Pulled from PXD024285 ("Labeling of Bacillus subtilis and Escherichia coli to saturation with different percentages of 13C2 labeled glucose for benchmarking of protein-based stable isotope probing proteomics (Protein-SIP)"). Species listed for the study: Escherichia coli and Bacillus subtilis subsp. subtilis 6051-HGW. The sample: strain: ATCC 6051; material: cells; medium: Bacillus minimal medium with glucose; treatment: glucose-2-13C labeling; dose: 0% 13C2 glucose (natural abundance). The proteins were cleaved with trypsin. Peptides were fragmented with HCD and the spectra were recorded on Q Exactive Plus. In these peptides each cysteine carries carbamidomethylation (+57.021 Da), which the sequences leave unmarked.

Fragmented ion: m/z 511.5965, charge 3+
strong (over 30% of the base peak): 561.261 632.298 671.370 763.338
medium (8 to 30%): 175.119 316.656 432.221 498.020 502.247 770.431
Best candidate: VKAETAAVMAEEQR
How sure: 90%
Mods: none
Formula: C63H109N19O23S
Error: +0.8 ppm
Explained intensity: 94%
Source protein: Phage shock protein A homolog (ydjF, P54617)
Protein positions: 43-56
Precursor neutral mass: 1531.768 Da
Order not shown by the fragments: V1-A7, E12-Q13
Marked peaks: [(175.119, "y1"), (316.656, "y5++"), (432.221, "y3"), (561.261, "y4"), (632.298, "y5"), (671.370, "b7"), (763.338, "y6"), (770.431, "b8")]